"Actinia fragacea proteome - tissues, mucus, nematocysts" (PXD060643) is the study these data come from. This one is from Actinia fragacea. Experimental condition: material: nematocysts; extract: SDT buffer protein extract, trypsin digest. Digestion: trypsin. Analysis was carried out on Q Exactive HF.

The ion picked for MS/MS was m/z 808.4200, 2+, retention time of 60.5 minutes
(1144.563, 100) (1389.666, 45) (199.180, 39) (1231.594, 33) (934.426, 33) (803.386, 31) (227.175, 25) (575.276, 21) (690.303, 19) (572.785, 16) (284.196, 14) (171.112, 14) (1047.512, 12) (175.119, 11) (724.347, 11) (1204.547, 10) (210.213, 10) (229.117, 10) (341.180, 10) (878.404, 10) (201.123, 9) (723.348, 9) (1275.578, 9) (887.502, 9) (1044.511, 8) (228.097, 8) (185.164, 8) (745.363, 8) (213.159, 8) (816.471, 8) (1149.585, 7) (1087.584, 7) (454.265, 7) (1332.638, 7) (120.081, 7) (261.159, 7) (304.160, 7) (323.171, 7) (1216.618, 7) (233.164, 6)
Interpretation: ILGTSPLMIDAAEER (99%)
Mods: none | Intensity explained: 72% | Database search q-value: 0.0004 | Protein: Carbamoyl phosphate synthase arginine-specific large chain (LOC116288266, A0A6P8H606) | Position in protein: 569-583 | Measured neutral mass: 1614.825 Da | Specificity: one end was not made by the enzyme
Peak annotations: y1 +R (175.119); y2 +E (304.160); y5 +AAE (575.276); y6 +D (690.303); y7 +I (803.386); y8 +M (934.426); y9 +L (1047.512); y10 +P (1144.563); y10 2+ (572.785); y11 +S (1231.594); y12 +T (1332.638); y13 +G (1389.666); b2 +IL (227.175); b3 +G (284.196); b5-H2O (454.265); a2 (199.180); int LG (171.112); int ID-CO (201.123); int ID (229.117)